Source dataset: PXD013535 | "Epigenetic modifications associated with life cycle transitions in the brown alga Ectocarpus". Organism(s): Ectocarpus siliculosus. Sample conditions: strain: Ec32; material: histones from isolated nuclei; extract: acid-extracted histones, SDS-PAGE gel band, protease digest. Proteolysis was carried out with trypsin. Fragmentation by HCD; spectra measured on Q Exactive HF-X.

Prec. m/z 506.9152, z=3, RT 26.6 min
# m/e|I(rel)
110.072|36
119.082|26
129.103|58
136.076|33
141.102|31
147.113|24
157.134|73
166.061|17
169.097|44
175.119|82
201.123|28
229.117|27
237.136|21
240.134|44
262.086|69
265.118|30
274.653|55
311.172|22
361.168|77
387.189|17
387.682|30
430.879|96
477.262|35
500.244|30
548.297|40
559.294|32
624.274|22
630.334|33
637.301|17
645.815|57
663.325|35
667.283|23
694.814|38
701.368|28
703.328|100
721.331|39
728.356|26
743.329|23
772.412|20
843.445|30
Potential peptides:
1. LDLRDDQDAC[+71.0371]KR (0.75)
2. another sequence or form (0.25)
Precursor neutral mass: 1517.724 Da
Peaks accounted for: y1 at 175.119, a2 at 201.123, b2 at 229.117, y4++ at 274.653, y6-H2O++ at 387.189, y6-NH3++ at 387.682, y10+++ at 430.879, y3 at 477.262, internal-DLRD at 500.244, y4 at 548.297, y10-NH3++ at 637.301, y10++ at 645.815, y5 at 663.325, y11-NH3++ at 694.814, y11++ at 703.328, b6 at 728.356